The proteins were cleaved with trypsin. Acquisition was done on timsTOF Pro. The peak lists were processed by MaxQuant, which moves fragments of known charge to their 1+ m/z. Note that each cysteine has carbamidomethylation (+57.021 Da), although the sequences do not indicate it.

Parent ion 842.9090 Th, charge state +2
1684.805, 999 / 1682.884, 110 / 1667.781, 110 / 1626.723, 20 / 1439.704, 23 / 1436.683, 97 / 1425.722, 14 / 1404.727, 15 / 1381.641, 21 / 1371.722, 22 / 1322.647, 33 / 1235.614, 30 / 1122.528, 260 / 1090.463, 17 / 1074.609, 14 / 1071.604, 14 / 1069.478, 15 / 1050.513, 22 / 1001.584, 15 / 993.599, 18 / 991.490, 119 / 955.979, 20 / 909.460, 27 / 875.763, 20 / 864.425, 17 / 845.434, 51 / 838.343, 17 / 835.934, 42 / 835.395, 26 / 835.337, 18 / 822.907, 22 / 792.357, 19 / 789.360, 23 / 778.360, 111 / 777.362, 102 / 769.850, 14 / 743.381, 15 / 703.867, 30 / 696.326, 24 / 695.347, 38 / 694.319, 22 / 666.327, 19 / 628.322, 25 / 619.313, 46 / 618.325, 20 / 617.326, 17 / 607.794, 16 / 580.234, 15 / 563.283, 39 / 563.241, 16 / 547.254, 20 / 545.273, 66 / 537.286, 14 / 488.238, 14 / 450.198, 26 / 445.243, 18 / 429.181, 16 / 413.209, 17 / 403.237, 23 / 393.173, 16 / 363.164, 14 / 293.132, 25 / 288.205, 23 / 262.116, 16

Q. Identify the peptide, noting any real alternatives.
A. TFNSIMK(+86.04)CDVDIR
Match confidence: 0.90

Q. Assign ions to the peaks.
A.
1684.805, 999 precursor / 1682.884, 110 unassigned / 1667.781, 110 unassigned / 1626.723, 20 unassigned / 1439.704, 23 unassigned / 1436.683, 97 y11 / 1425.722, 14 unassigned / 1404.727, 15 unassigned / 1381.641, 21 unassigned / 1371.722, 22 unassigned / 1322.647, 33 y10 / 1235.614, 30 y9 / 1122.528, 260 y8 / 1090.463, 17 unassigned / 1074.609, 14 unassigned / 1071.604, 14 unassigned / 1069.478, 15 unassigned / 1050.513, 22 unassigned / 1001.584, 15 unassigned / 993.599, 18 unassigned / 991.490, 119 y7 / 955.979, 20 unassigned / 909.460, 27 unassigned / 875.763, 20 unassigned / 864.425, 17 unassigned / 845.434, 51 unassigned / 838.343, 17 unassigned / 835.934, 42 unassigned / 835.395, 26 unassigned / 835.337, 18 unassigned / 822.907, 22 unassigned / 792.357, 19 unassigned / 789.360, 23 unassigned / 778.360, 111 unassigned / 777.362, 102 y6 / 769.850, 14 unassigned / 743.381, 15 unassigned / 703.867, 30 unassigned / 696.326, 24 unassigned / 695.347, 38 unassigned / 694.319, 22 b6 / 666.327, 19 a6 / 628.322, 25 unassigned / 619.313, 46 unassigned / 618.325, 20 unassigned / 617.326, 17 y5 / 607.794, 16 unassigned / 580.234, 15 unassigned / 563.283, 39 b5 / 563.241, 16 unassigned / 547.254, 20 unassigned / 545.273, 66 b5-H2O / 537.286, 14 unassigned / 488.238, 14 unassigned / 450.198, 26 b4 / 445.243, 18 unassigned / 429.181, 16 unassigned / 413.209, 17 unassigned / 403.237, 23 y3 / 393.173, 16 unassigned / 363.164, 14 b3 / 293.132, 25 unassigned / 288.205, 23 y2 / 262.116, 16 unassigned

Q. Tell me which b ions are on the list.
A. b3, b4, b5 and b6.

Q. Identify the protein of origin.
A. Actin, cytoplasmic 2 (Actg1, P63260), residues 278 to 290; the same sequence is also encoded elsewhere (other genes: 2).

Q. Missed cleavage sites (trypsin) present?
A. Count: 0.